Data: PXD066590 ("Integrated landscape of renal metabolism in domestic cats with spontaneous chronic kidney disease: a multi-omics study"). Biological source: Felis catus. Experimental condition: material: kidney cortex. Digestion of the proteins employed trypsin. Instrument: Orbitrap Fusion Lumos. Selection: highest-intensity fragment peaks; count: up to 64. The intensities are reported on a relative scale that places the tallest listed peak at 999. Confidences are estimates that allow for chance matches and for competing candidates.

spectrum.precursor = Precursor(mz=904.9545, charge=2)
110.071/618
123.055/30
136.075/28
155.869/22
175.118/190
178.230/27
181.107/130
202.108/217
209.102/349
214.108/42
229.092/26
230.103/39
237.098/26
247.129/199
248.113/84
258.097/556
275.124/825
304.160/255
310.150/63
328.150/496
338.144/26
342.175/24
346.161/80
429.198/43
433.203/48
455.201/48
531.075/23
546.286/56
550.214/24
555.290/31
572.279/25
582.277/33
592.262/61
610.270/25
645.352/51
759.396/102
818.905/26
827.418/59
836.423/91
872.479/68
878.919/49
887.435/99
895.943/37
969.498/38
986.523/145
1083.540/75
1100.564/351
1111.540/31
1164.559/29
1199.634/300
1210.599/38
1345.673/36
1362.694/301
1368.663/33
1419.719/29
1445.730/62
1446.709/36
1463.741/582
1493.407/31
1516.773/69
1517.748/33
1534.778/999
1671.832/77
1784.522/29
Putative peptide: HHATYVNNLNVLEER, firm, 99%
Intensity explained: 82% | Cleavages seen: 14 of 14 | Measured neutral mass: 1807.894 Da
Fragment ions: 1534.778 is y13 | 275.124 is b2 | 110.071 is imm. H | 1463.741 is y12 | 328.150 is b3-H2O | 1100.564 is y9 | 209.102 is internal HA | 1362.694 is y11 | 1199.634 is y10 | 304.160 is y2 | 247.129 is a2 | 175.118 is y1 | 986.523 is y8 | 181.107 is internal HA-CO | 759.396 is y6 | 836.423 is y14++ | 346.161 is b3 | 1671.832 is y14 | 1083.540 is y9-NH3 | 1516.773 is y13-H2O | 872.479 is y7 | 310.150 is internal HAT | 1445.730 is y12-H2O | 592.262 is b5-H2O | 827.418 is y14-H2O++ | 546.286 is y4 | 645.352 is y5 | 433.203 is y3 | 429.198 is b4-H2O | 969.498 is y8-NH3 | 895.943 is parent-H2O++ | 1446.709 is y12-NH3 | 1345.673 is y11-NH3 | 582.277 is a5 | 1517.748 is y13-NH3 | 1164.559 is b10 | 136.075 is imm. Y | 229.092 is internal NN | 610.270 is b5 | 342.175 is internal NNL